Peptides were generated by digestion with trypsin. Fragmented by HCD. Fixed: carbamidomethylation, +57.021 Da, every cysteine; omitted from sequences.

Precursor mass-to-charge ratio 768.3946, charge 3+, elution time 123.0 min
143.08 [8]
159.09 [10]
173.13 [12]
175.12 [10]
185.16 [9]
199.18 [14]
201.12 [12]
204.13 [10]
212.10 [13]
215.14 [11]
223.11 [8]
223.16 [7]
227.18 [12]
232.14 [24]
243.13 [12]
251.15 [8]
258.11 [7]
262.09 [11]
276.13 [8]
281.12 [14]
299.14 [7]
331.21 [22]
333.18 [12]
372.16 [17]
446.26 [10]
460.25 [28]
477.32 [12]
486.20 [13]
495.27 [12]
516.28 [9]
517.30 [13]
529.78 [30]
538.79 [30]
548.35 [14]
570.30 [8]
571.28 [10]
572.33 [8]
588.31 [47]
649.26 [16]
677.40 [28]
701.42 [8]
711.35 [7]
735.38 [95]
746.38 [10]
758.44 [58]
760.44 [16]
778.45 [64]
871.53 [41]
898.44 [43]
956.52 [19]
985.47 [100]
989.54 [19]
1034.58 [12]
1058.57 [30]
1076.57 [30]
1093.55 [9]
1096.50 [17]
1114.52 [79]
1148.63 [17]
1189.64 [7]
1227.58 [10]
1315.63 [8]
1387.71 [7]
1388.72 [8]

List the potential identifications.
- LLIHAETPNSLESYFQEVGR: 0.99

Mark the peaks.
  173.13 int. SL-CO
  175.12 y1
  199.18 a2
  201.12 int. SL
  212.10 int. PN
  215.14 int. LE-CO
  223.16 int. IH-CO
  227.18 b2
  232.14 y2
  243.13 int. LE
  251.15 int. IH
  258.11 int. QE
  276.13 int. FQ
  281.12 int. PNS-H2O
  299.14 int. PNS
  331.21 y3
  460.25 y4
  477.32 b4
  495.27 b9++
  529.78 b10-H2O++
  538.79 b10++
  548.35 b5
  570.30 y5-H2O
  571.28 y5-NH3
  588.31 y5
  677.40 b6
  735.38 y6
  760.44 b7-H2O
  778.45 b7
  898.44 y7
  985.47 y8
  989.54 b9
  1058.57 b10-H2O
  1076.57 b10
  1096.50 y9-H2O
  1114.52 y9
  1387.71 b13-H2O
  1388.72 b13-H2O isotope

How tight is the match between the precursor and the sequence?
Theory gives m/z 768.3937; the error is then +1.1 ppm.

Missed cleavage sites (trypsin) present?
No site was missed.

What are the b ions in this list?
b2, b4, b5, b6, b7, b9 and b10.

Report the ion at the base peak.
m/z 985.47 is assigned as y8, that is, the last 8 residues (SYFQEVGR), charge 1+.